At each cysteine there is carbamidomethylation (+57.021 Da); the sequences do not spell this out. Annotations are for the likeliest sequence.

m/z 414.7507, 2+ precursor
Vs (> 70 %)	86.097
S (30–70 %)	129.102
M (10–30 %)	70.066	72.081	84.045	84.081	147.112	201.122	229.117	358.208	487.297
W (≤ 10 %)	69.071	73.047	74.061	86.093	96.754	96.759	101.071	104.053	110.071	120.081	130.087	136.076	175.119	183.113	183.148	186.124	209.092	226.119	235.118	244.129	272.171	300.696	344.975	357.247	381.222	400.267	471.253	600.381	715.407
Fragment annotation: 175.119 (y1 +R), 272.171 (y2 +P), 400.267 (y3 +K), 487.297 (y4 +S), 600.381 (y5 +L), 300.696 (y5²⁺), 715.407 (y6 +D), 358.208 (y6²⁺), 229.117 (b2 +ID), 201.122 (a2), 70.066 (immonium P), 84.081 (immonium K-NH3), 86.097 (immonium L/I)
Proposed peptide: IDLSKPR, near certain
PTMs: none
Theoretical neutral mass: 827.4865 Da
Bonds covered: 6 of 6
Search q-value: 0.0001
Order not shown by the fragments: none

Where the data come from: In terms of species, the sample is from Trichoplax sp. H2. Sample details: material: whole animals. Digestion protease: trypsin. Instrument: Q Exactive; fragmentation: HCD.